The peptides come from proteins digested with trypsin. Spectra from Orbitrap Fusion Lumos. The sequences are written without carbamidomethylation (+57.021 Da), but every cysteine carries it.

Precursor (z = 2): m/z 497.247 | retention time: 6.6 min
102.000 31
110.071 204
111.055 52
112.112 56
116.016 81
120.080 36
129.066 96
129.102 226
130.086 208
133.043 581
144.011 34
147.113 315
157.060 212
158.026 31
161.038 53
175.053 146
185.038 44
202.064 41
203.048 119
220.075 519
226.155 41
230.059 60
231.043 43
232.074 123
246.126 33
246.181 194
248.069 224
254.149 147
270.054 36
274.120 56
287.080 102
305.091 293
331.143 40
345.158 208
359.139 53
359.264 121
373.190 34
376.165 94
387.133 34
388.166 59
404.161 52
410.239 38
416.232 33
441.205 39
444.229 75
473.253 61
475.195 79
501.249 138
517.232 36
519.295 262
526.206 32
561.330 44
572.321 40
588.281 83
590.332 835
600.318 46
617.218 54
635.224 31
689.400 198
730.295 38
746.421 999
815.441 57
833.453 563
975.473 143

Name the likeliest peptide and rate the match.
CSGVACLVK
Confidence in the match: 0.99

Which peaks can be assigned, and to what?
129.102 is y1-18 | 130.086 is y1-17 | 133.043 is a1 | 147.113 is y1 | 220.075 is a2 | 230.059 is b2-18 | 232.074 is int(AC) | 246.126 is int(CL-28) | 246.181 is y2 | 248.069 is b2 | 274.120 is int(CL) | 287.080 is b3-18 | 305.091 is b3 | 331.143 is int(VAC) | 345.158 is int(ACL) | 359.264 is y3 | 373.190 is int(CLV) | 376.165 is a4 | 388.166 is int(GVAC) | 404.161 is b4 | 444.229 is int(VACL) | 475.195 is b5 | 519.295 is y4 | 590.332 is y5 | 617.218 is b6-18 | 635.224 is b6 | 689.400 is y6 | 730.295 is b7-18 | 746.421 is y7 | 815.441 is y8-18 | 833.453 is y8